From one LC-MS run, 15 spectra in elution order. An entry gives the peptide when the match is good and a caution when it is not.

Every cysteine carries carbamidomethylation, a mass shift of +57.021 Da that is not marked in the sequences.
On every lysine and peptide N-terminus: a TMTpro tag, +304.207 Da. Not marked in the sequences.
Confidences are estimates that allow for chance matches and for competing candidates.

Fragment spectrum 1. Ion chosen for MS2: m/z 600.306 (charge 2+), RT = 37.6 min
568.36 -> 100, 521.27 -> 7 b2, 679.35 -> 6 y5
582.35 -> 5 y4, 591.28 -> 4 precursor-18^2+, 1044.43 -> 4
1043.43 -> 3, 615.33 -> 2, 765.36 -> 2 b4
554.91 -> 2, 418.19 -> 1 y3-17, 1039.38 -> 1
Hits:
1. SEPM[Oxidation]PYR (strong)
Mods: oxidation on M4
Cleavages seen: 3 of 6

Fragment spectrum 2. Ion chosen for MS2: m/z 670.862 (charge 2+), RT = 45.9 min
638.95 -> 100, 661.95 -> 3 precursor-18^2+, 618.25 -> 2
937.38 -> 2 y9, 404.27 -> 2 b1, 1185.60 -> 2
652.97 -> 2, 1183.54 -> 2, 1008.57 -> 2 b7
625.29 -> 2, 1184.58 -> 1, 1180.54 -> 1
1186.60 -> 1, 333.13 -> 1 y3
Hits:
1. VAM[Oxidation]GSLESAR (strong)
Mods: oxidation on M3
Cleavages seen: 2 of 9

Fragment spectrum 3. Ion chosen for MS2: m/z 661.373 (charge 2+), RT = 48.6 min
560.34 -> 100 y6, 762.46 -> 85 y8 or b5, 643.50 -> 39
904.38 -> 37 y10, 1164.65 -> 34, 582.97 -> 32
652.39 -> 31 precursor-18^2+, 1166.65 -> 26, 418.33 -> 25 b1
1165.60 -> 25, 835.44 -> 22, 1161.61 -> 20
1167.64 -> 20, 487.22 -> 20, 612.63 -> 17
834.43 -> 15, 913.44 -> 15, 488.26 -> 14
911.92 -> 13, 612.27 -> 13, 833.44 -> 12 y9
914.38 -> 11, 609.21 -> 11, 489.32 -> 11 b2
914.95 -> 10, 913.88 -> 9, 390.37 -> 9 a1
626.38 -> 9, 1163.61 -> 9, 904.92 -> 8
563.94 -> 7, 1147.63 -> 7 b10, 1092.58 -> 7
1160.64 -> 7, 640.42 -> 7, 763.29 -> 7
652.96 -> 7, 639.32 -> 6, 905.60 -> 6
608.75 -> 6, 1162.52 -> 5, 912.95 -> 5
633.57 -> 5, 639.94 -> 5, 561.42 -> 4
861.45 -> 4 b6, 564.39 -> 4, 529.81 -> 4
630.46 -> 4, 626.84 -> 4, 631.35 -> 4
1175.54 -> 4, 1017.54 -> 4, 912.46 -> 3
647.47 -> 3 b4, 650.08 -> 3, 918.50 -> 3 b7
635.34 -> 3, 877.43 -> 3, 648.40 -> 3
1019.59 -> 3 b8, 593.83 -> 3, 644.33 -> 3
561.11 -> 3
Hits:
1. IAASDVGTGAR (very strong)
Mods: only the fixed ones
Cleavages seen: 8 of 10

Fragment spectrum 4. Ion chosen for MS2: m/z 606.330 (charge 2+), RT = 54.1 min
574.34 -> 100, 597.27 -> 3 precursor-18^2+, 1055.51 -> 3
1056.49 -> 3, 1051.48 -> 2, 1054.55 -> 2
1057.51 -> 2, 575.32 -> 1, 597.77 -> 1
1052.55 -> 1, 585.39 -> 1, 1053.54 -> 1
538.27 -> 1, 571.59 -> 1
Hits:
1. GM[Oxidation]FPQVGR (weak)

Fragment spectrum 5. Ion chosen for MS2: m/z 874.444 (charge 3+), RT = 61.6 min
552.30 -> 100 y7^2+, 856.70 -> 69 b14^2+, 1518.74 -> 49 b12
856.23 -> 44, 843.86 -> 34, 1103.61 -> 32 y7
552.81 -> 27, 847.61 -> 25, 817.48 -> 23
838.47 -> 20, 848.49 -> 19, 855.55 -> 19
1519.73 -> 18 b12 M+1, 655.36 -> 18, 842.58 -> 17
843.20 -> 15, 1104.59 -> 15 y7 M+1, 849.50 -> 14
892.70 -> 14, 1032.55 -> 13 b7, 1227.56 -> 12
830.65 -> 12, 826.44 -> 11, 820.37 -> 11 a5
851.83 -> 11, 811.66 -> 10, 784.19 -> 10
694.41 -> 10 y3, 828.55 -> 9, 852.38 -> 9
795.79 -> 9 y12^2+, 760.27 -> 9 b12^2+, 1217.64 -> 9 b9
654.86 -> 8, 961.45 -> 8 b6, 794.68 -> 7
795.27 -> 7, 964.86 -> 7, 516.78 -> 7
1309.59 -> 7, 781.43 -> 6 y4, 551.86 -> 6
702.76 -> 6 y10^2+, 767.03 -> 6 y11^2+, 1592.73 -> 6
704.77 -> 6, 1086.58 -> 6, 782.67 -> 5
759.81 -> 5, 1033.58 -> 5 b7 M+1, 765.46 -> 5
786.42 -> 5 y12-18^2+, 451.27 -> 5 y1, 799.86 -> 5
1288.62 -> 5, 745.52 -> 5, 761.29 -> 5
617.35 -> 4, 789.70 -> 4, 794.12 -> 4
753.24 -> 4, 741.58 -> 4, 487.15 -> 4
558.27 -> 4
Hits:
1. DVEAEIAGQGDEPPQSNEK (very strong)
Mods: only the fixed ones
Cleavages seen: 9 of 18

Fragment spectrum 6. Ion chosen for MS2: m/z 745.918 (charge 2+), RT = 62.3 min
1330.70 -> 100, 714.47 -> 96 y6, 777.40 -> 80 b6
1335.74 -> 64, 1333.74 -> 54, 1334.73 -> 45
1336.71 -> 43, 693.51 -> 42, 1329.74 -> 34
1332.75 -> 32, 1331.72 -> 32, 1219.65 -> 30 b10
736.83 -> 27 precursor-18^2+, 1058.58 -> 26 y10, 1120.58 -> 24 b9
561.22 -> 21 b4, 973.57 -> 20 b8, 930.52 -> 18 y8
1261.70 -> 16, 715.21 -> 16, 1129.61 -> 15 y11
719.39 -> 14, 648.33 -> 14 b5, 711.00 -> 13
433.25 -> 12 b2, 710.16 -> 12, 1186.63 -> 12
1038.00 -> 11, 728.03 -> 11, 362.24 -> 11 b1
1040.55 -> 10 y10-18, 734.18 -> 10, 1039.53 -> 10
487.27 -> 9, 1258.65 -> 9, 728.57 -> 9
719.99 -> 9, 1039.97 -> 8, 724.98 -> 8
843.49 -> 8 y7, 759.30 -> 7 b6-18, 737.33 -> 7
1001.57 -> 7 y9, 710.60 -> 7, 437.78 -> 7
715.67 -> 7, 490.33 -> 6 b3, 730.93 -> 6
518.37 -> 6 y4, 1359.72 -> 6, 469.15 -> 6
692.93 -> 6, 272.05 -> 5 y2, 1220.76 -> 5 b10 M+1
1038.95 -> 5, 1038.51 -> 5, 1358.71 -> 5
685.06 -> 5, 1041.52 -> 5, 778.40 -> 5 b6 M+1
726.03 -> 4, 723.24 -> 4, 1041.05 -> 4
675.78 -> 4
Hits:
1. GAGASEPVFVPR (very strong)
Mods: only the fixed ones
Cleavages seen: 9 of 11

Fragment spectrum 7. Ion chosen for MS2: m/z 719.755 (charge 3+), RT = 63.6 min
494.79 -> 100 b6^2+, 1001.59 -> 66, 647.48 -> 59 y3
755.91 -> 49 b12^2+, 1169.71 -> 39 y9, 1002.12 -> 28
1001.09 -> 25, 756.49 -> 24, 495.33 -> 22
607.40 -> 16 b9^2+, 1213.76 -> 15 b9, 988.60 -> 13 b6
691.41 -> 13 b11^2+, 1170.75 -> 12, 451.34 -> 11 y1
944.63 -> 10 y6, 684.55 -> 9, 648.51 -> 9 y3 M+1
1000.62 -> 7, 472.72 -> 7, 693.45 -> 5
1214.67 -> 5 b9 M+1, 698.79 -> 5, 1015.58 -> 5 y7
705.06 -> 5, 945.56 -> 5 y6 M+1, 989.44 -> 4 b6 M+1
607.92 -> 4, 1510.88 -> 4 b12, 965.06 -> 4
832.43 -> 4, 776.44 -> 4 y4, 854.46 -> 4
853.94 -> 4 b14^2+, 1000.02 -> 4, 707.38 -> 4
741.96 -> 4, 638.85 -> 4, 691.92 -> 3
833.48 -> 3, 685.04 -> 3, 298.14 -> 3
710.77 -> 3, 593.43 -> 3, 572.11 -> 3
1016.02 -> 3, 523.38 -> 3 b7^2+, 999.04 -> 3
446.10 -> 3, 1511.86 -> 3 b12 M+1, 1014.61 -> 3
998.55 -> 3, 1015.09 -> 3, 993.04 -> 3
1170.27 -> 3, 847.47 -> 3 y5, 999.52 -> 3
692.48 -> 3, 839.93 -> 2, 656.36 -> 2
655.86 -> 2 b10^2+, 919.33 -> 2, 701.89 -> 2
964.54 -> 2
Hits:
1. GRLELDGPAPAEPVK (very strong)
Mods: only the fixed ones
Cleavages seen: 8 of 14

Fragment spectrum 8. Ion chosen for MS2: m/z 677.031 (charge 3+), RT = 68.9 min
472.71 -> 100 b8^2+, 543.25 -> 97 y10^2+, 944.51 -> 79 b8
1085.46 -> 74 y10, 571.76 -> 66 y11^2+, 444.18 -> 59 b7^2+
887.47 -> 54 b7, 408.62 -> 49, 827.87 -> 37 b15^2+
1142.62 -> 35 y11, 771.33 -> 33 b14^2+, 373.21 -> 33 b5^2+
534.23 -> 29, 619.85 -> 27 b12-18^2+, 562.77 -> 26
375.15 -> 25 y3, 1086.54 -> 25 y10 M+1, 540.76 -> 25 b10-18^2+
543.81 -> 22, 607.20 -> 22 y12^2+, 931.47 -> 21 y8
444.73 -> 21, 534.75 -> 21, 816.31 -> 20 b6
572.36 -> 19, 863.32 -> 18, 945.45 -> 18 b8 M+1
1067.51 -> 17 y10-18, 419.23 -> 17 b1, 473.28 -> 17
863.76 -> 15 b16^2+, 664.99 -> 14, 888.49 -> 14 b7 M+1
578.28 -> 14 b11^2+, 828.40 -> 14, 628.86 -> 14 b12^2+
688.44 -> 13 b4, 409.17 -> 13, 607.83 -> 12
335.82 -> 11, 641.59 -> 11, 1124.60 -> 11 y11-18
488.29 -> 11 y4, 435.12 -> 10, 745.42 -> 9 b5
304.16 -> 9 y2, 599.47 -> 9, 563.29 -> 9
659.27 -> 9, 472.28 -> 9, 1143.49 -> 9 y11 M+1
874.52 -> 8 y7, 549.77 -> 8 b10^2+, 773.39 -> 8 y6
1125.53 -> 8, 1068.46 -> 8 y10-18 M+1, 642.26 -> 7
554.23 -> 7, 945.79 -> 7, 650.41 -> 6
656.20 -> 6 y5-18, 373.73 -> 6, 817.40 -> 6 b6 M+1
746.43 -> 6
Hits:
1. NPTAGAAGPGGTVWLAER (very strong)
Mods: only the fixed ones
Cleavages seen: 12 of 17

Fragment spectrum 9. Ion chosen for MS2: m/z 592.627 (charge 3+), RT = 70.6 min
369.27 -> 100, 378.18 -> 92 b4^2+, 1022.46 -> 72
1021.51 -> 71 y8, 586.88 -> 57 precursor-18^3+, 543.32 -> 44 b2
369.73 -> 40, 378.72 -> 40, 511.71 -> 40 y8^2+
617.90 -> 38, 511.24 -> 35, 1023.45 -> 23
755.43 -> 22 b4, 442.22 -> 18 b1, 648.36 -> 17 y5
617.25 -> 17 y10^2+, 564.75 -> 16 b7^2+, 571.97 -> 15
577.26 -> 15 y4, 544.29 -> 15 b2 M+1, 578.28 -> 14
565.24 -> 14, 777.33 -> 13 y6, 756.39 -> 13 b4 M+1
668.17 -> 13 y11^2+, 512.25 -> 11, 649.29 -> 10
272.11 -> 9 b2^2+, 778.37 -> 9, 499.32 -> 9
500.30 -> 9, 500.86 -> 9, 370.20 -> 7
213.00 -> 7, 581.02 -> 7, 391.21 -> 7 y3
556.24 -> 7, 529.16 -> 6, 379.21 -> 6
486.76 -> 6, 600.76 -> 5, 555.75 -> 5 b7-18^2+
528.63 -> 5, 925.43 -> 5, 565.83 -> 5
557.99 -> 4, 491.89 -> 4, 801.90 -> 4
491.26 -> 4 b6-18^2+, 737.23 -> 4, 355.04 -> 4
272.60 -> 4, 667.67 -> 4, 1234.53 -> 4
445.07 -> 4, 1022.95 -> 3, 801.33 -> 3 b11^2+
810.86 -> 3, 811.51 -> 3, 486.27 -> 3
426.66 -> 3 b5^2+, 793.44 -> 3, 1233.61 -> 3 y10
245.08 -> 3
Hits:
1. HTPDPFEAWSER (very strong)
Mods: only the fixed ones
Cleavages seen: 9 of 11

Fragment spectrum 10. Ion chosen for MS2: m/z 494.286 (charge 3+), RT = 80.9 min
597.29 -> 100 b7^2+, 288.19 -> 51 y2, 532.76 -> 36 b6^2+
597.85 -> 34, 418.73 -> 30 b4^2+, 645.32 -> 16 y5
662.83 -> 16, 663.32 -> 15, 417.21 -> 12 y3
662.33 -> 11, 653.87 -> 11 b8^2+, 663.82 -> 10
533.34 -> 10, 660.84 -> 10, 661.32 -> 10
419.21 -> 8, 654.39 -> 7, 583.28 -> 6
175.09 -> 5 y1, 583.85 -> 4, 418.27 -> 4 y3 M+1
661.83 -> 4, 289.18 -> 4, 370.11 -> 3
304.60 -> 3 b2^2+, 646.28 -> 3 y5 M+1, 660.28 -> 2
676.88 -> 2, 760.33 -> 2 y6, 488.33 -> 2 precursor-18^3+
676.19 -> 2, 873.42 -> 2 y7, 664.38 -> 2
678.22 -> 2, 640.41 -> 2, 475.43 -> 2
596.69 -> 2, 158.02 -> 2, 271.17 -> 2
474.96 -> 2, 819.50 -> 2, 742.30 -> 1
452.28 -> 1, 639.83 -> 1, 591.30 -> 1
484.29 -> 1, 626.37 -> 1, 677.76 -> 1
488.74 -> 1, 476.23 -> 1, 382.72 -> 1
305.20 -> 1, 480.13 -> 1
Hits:
1. FRLDLDELR (very strong)
Mods: only the fixed ones
Cleavages seen: 6 of 8

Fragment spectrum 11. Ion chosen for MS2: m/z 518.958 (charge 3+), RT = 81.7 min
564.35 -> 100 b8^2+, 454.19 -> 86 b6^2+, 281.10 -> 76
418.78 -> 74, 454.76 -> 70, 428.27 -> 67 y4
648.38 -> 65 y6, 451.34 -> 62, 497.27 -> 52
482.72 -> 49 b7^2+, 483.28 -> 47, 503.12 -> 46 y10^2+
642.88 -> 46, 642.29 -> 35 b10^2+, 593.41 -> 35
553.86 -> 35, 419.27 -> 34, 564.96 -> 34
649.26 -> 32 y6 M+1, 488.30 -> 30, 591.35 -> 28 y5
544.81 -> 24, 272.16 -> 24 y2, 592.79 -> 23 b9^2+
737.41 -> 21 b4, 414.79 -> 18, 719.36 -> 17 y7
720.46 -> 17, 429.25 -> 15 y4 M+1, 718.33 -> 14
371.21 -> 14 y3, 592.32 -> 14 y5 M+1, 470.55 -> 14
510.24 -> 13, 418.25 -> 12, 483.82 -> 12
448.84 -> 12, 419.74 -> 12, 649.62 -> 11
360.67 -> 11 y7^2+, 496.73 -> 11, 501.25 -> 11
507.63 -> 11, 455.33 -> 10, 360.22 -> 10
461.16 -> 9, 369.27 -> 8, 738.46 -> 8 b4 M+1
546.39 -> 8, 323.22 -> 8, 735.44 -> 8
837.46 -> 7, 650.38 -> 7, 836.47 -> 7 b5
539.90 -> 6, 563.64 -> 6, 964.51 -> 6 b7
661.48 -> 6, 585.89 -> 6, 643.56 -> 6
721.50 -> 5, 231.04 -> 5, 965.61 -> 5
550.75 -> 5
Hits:
1. VFDAVAGYGVPR (strong)
Mods: only the fixed ones
Cleavages seen: 8 of 11

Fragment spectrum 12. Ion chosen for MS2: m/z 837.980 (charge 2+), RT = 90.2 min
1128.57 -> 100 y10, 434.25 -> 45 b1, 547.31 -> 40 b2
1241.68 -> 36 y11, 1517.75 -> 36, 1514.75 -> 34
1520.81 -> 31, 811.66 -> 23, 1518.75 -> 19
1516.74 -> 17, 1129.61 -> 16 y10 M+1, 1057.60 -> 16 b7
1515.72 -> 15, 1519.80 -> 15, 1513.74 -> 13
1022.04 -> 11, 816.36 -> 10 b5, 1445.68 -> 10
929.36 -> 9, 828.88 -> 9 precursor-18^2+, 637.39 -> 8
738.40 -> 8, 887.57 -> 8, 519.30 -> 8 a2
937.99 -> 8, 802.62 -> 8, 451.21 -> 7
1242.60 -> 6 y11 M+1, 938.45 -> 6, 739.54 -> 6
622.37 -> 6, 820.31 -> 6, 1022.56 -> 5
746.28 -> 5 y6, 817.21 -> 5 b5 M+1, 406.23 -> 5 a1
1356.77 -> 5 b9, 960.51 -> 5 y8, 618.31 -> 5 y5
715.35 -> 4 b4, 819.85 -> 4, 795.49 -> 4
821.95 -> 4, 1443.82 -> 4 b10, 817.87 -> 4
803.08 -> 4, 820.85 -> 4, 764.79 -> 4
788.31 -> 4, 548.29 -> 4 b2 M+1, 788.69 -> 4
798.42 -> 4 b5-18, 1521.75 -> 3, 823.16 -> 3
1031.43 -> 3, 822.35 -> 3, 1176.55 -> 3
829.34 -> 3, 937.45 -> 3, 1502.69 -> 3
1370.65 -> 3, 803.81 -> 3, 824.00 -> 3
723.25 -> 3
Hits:
1. EIPATLQWISGR (very strong)
Mods: only the fixed ones
Cleavages seen: 8 of 11

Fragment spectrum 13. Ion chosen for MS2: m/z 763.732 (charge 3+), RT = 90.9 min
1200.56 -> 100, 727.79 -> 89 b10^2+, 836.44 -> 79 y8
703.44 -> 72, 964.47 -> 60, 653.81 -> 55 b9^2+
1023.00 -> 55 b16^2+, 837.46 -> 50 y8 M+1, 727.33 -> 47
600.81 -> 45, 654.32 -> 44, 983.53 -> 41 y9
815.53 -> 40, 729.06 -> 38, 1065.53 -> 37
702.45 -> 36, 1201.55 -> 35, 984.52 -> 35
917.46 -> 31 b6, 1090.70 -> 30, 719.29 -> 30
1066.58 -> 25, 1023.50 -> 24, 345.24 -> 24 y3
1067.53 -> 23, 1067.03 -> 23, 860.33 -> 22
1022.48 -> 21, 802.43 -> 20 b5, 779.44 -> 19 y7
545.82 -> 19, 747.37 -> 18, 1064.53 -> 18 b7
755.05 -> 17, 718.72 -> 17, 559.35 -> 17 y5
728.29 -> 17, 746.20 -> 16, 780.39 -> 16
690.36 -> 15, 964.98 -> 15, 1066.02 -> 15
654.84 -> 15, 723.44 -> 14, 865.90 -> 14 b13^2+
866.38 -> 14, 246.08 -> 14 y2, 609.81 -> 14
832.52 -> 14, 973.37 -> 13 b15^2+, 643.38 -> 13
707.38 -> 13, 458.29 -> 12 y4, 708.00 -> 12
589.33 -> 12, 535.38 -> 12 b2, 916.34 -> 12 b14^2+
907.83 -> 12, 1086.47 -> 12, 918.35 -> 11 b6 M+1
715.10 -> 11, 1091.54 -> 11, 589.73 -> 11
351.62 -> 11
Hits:
1. TEGPLDFNQFGGYTLVAR (strong)
Mods: only the fixed ones
Cleavages seen: 11 of 17

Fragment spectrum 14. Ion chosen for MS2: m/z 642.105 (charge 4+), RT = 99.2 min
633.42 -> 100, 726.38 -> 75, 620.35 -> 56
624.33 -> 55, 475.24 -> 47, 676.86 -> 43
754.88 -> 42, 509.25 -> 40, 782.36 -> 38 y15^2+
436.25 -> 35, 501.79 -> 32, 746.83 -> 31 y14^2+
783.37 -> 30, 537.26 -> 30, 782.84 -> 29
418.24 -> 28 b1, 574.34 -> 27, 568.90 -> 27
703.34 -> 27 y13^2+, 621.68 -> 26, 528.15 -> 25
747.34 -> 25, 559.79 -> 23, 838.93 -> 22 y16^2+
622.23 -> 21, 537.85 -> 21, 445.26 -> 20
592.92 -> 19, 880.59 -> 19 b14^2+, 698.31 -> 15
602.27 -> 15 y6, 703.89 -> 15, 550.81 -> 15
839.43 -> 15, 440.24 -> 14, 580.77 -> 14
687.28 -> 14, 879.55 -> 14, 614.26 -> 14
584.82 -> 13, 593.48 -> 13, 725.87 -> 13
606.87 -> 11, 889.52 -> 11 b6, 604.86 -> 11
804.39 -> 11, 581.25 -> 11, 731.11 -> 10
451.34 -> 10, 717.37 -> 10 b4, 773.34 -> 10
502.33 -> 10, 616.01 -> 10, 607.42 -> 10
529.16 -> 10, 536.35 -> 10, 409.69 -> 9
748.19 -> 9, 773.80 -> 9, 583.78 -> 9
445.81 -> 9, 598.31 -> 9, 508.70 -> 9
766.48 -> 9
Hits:
1. LAIDTALASYADLHGFGAVSLR (very strong)
Mods: only the fixed ones
Cleavages seen: 8 of 21

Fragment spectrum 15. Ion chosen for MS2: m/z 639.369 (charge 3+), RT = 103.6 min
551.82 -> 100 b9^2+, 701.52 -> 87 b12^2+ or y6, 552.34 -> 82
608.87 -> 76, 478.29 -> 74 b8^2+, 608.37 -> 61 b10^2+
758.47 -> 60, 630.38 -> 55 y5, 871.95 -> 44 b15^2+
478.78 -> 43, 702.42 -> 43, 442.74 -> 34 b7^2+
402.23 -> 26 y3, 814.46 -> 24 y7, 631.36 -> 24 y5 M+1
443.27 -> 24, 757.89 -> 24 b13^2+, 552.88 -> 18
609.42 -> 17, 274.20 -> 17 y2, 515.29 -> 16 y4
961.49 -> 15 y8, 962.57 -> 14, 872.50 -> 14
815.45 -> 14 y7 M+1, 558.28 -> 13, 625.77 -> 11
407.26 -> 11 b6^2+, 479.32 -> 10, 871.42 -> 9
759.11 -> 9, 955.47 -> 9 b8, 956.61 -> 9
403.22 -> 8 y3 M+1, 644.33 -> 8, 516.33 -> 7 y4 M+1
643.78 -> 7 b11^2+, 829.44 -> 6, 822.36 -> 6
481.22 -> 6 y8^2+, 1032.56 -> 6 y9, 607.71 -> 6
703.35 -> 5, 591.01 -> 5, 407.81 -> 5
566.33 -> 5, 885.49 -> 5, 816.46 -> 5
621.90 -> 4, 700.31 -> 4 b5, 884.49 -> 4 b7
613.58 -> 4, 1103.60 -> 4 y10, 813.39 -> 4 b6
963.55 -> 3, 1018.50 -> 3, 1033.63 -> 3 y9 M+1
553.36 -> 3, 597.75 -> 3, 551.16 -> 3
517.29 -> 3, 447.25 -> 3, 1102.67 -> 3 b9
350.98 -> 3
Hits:
1. SGPPGLAAFLADIQVR (very strong)
Mods: only the fixed ones
Cleavages seen: 11 of 15

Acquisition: The sample under study is from Streptomyces formicae. Recorded for this sample: material: whole-cell biomass; medium: SFM agar; time: 5 days growth. The digesting enzyme was trypsin. Acquisition details: instrument Orbitrap Eclipse, fragmentation CID. MS2 resolution: low (0.5 m/z tolerance).